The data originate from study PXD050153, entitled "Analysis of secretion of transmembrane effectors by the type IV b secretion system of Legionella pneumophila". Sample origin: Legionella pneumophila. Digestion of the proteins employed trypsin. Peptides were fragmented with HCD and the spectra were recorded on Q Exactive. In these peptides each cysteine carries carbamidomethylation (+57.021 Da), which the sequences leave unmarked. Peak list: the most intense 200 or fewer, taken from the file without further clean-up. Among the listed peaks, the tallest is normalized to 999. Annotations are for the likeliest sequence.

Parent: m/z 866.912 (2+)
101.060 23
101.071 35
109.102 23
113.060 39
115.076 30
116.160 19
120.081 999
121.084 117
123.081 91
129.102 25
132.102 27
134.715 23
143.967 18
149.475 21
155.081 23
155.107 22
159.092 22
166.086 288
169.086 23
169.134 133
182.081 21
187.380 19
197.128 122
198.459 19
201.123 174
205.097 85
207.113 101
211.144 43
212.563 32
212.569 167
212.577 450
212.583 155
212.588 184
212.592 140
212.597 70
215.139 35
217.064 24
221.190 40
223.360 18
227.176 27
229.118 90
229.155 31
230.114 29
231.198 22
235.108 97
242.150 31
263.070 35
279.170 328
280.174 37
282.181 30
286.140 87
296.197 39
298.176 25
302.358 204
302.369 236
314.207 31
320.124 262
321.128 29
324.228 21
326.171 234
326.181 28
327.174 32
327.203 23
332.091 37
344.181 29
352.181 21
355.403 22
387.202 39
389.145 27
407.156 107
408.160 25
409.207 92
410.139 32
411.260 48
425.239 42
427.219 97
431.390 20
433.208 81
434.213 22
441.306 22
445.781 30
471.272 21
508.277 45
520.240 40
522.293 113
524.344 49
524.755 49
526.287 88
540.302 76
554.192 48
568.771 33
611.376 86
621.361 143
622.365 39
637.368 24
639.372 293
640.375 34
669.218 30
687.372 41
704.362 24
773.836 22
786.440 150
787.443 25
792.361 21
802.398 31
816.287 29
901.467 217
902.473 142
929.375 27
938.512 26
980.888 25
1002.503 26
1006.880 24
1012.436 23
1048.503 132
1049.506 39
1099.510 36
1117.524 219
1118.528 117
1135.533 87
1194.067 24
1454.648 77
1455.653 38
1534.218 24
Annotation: 120.081 immonium F, 121.084 immonium F 13C, 166.086 y1, 169.134 a2, 197.128 b2, 201.123 VE-CO internal, 205.097 FG internal, 207.113 SF-CO internal, 215.139 TI internal, 229.118 VE internal, 235.108 SF internal, 263.070 DM[Oxidation] internal, 279.170 y2, 280.174 y2 13C, 286.140 GDL internal, 296.197 b3, 320.124 FGD internal, 321.128 FGD internal 13C, 326.171 PVE internal, 327.174 PVE internal 13C, 344.181 ETI internal, 407.156 SFGD internal, 408.160 SFGD internal 13C, 410.139 FDM[Oxidation] internal, 425.239 b4, 427.219 PVET internal, 433.208 y4-H2O, 434.213 y4-H2O 13C, 508.277 b5-H2O, 526.287 b5, 540.302 PVETI internal, 611.376 a6, 621.361 b6-H2O, 622.365 b6-H2O 13C, 639.372 b6, 640.375 b6 13C, 687.372 PVETIF internal, 786.440 b7, 787.443 b7 13C, 901.467 b8, 902.473 b8 13C, 929.375 y8-H2O, 1048.503 b9, 1049.506 b9 13C, 1117.524 b10-H2O, 1118.528 b10-H2O 13C, 1135.533 b10, 1454.648 b13, 1455.653 b13 13C
What it could be:
1) VPVETIFDM[Oxidation]SFGDLF 99%
Modified residues: oxidation on M9; Formula: C81H117N15O25S; Calculated monoisotopic mass: 1731.8066 Da; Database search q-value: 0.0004; Measured neutral mass: 1731.809 Da; Peptide ends: one end was not made by the enzyme; Residues whose order the peaks leave open: V1-P2, F11-D13